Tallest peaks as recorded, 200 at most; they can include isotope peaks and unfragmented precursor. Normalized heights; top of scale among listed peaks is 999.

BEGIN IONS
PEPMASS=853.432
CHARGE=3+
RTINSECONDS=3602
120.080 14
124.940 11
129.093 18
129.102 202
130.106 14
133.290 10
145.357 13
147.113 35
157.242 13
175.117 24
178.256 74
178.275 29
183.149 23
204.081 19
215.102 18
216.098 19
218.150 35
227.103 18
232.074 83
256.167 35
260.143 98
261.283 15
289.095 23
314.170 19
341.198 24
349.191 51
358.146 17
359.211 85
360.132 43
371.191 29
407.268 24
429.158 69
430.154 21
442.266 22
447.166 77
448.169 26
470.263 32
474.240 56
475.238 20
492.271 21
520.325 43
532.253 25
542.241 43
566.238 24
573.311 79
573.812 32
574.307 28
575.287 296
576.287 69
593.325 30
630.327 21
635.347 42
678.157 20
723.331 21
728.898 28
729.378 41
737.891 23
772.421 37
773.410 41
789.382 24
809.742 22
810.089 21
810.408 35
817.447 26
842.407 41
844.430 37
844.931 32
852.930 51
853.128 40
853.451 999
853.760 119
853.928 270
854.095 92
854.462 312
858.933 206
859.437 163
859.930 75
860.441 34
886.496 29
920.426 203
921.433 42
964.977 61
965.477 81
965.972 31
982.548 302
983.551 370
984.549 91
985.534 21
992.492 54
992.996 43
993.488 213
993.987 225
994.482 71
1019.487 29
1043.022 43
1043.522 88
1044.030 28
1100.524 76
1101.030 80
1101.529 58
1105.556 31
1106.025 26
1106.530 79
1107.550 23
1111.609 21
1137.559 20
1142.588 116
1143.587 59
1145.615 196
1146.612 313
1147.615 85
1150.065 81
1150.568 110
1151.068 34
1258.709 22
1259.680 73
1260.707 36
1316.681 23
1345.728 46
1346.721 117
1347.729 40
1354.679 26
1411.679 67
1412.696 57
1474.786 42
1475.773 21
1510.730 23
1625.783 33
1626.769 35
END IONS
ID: MKVDVGPDPSLVYRPDVDPEMAK [0.90]
Monoisotopic mass: 2557.2556 Da
Bond coverage: 13 of 22
Taxon: Mus musculus
Fragment matches:
y_1-H2O 129.102
y_1-H2O M+1 130.106
y_1 147.113
y_2 218.150
b_2 260.143
int(VDV) 314.170
b_3-H2O 341.198
y_3 349.191
int(PEM) 358.146
b_3 359.211
int(VDVG) 371.191
int(KVDV) 442.266
b_4 474.240
int(YRPD) 532.253
b_5 573.311
y_5 575.287
y_5 M+1 576.287
b_6 630.327
y_7 789.382
y_22 3+ 809.742
y_14 2+ 810.408
b_8 842.407
y_15 2+ 858.933
y_15 2+ M+1 859.437
y_17 2+ 964.977
y_17 2+ M+1 965.477
y_17 2+ M+2 965.972
b_18 2+ 992.492
b_18 2+ M+1 992.996
y_18 2+ 993.488
y_18 2+ M+1 993.987
y_18 2+ M+2 994.482
y_19 2+ 1043.022
y_19 2+ M+1 1043.522
y_19 2+ M+2 1044.030
y_20 2+ 1100.524
y_20 2+ M+1 1101.030
y_20 2+ M+2 1101.529
b_20 2+ 1105.556
y_21 2+ 1150.065
y_21 2+ M+1 1150.568
y_21 2+ M+2 1151.068

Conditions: The sample is from Mus musculus. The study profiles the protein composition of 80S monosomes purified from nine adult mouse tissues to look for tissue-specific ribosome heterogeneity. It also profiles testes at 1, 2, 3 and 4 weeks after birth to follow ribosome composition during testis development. Sample conditions: material: kidney; time: adult; extract: 80S ribosome (monosome) proteins. enzyme=trypsin. Mass spectrometer Orbitrap Fusion Lumos, fragmentation HCD.